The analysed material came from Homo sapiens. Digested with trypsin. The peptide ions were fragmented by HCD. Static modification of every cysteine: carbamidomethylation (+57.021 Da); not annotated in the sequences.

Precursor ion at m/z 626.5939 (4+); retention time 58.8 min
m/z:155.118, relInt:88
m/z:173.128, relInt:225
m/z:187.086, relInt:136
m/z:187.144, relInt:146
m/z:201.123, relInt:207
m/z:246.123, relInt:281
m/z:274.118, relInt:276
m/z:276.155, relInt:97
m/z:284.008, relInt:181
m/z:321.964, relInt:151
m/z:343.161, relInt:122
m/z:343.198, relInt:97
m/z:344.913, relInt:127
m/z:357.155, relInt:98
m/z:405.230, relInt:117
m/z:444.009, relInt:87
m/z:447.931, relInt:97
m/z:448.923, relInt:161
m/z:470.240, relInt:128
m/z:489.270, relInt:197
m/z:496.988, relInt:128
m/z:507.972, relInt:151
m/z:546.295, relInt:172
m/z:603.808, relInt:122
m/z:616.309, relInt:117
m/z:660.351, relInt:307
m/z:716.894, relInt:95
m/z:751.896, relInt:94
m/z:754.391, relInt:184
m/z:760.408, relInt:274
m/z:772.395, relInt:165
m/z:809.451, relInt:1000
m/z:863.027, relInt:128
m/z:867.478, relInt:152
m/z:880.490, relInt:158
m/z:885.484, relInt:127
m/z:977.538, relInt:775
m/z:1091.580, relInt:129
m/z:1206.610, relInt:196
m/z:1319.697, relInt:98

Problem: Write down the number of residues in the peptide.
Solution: Residue count: 23.

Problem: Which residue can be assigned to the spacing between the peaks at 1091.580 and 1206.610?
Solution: Taking the difference yields 115.030, in agreement with aspartate (D), residue mass 115.027.

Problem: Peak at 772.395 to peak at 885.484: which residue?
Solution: Peak-to-peak difference 113.089; matches leucine or isoleucine (L/I), residue mass 113.084.

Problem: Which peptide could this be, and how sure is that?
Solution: {"SWTIQVGLVSLLDNPAPSHLVEK": "99%"}

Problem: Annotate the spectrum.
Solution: 276.155 [y2], 809.451 [y7], 405.230 [y7++], 880.490 [y8], 977.538 [y9], 489.270 [y9++], 1091.580 [y10], 546.295 [y10++], 1206.610 [y11], 603.808 [y11++], 1319.697 [y12], 660.351 [y12++], 716.894 [y13++], 760.408 [y14++], 274.118 [b2], 616.309 [b5], 772.395 [b7], 885.484 [b8], 751.896 [y14-NH3++], 357.155 [b3-H2O], 470.240 [b4-H2O], 754.391 [b7-H2O], 867.478 [b8-H2O], 246.123 [a2], 173.128 [internal-SL-CO], 201.123 [internal-SL], 343.161 [internal-LDN], 343.198 [internal-TIQ]

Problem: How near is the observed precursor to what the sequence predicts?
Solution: m/z calculated: 626.5943. Resulting error: -0.7 ppm.

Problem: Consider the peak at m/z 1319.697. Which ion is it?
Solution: Assignment for m/z 1319.697: y12, i.e. the last 12 residues (LDNPAPSHLVEK), charge 1+.